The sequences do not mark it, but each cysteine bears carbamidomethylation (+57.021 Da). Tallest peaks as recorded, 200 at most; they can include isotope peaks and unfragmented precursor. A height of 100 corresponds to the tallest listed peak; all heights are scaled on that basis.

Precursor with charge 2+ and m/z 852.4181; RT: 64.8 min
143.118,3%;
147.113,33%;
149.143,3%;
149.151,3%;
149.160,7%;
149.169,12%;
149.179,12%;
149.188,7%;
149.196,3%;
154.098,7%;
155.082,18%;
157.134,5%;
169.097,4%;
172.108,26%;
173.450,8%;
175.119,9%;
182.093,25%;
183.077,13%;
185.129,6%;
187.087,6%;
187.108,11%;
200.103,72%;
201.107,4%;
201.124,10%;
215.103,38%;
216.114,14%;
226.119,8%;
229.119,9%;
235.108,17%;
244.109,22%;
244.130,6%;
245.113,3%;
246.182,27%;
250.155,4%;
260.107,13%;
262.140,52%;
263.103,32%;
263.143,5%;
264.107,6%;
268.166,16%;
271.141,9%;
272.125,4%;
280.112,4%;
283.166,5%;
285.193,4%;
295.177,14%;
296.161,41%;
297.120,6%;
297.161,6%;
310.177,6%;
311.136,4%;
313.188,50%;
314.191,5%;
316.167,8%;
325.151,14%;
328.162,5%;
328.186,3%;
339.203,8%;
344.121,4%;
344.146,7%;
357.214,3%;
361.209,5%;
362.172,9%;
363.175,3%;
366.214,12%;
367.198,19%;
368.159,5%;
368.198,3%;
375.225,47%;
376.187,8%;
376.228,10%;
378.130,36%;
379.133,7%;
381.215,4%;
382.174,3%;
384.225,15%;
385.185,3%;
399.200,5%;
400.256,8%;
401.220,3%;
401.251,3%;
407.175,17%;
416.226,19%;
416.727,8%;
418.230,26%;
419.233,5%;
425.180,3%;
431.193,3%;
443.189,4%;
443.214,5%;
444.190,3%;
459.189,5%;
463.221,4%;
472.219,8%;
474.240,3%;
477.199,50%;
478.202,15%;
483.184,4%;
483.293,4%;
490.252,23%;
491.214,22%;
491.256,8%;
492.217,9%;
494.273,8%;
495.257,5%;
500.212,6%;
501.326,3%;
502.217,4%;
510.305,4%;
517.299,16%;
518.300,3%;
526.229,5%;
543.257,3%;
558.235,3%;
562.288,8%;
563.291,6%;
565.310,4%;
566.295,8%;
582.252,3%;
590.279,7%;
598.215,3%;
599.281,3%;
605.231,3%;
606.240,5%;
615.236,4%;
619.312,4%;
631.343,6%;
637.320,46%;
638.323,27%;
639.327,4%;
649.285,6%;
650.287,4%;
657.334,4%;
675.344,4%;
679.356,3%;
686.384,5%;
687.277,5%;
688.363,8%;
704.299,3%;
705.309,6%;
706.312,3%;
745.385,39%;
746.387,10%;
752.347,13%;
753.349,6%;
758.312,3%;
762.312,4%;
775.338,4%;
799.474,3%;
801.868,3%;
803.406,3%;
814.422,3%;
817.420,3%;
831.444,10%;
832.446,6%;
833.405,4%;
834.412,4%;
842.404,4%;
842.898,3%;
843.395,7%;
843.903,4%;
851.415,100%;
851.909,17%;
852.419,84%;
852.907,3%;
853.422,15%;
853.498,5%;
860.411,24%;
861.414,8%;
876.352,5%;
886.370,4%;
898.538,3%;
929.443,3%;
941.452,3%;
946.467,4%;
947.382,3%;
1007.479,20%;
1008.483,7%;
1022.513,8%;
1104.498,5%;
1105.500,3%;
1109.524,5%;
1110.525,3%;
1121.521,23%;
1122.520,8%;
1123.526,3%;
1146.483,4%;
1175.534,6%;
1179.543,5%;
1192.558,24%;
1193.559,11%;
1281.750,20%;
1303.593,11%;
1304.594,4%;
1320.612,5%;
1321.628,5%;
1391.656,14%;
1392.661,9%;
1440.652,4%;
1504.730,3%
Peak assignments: y1 +K = 147.113, y2 +V = 246.182, y3 +D = 361.209, y4 +G = 418.230, y5 +V = 517.299, y6 +N = 631.343, y7 +G = 688.363, y8 +G = 745.385, y9 +D = 860.411, y10 +F = 1007.479, y11 +N = 1121.521, y12 +A = 1192.558, y13 +Q = 1320.612, y14 +A = 1391.656, y15 +I = 1504.730, b2 +QA = 200.103, b3 +I = 313.188, b4 +A = 384.225, y9-H2O = 842.404, y11-NH3 = 1104.498, y12-NH3 = 1175.534, y13-NH3 = 1303.593, b2-H2O = 182.093, b2-NH3 = 183.077, b3-H2O = 295.177, b3-NH3 = 296.161, b4-H2O = 366.214, b4-NH3 = 367.198, b5-H2O = 494.273, b5-NH3 = 495.257, b6-H2O = 565.310, b6-NH3 = 566.295, b7-H2O = 679.356, b9-H2O = 941.452, b15-H2O = 1440.652, a2 = 172.108, a3 = 285.193, parent^2 = 852.419, internal-AI-CO = 157.134, internal-AI = 185.129, internal-DV-CO = 187.108, internal-DV = 215.103, internal-FD-CO = 235.108, internal-FD = 263.103, internal-AQA = 271.141, internal-VGD = 272.125, internal-GGNV = 328.162, internal-DGGN = 344.121, internal-AQAN = 385.185, b2 M+1 = 201.107, internal-FD M+1 = 264.107, b3 M+1 = 314.191, b4-NH3 M+1 = 368.198, y4 M+1 = 419.233, y5 M+1 = 518.300, y8 M+1 = 746.387, y9 M+1 = 861.414, y10 M+1 = 1008.483, y11-NH3 M+1 = 1105.500, y11 M+1 = 1122.520, y11 M+2 = 1123.526, y12 M+1 = 1193.559, y13-NH3 M+1 = 1304.594, y14 M+1 = 1392.661
Match: QAIAQANFDGGNVGDVK
Certainty: near certain
Formula: C72H114N22O26 | Monoisotopic mass: 1702.8275 Da | Mass error: -3.4 ppm | Cleavages seen: 15 of 16 | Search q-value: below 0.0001 | Protein match: Autotransporter domain-containing protein (HMPREF0397_1624, D5REI9) | Species: Fusobacterium nucleatum | Observed mass: 1702.822 Da | Residues whose order the peaks leave open: Q1-A2

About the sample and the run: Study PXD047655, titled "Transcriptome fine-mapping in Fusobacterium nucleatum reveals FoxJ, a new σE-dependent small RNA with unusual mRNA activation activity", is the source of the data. Species sampled: Fusobacterium nucleatum subsp. nucleatum ATCC 23726. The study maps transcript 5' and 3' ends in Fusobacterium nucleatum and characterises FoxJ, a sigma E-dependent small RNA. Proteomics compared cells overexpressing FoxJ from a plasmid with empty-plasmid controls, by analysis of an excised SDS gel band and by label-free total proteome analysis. Experimental condition: strain: ATCC 23726; material: cells; genome: NZ_CP028109.1. The protease used was trypsin. Instrument = Orbitrap Fusion; fragmentation = HCD.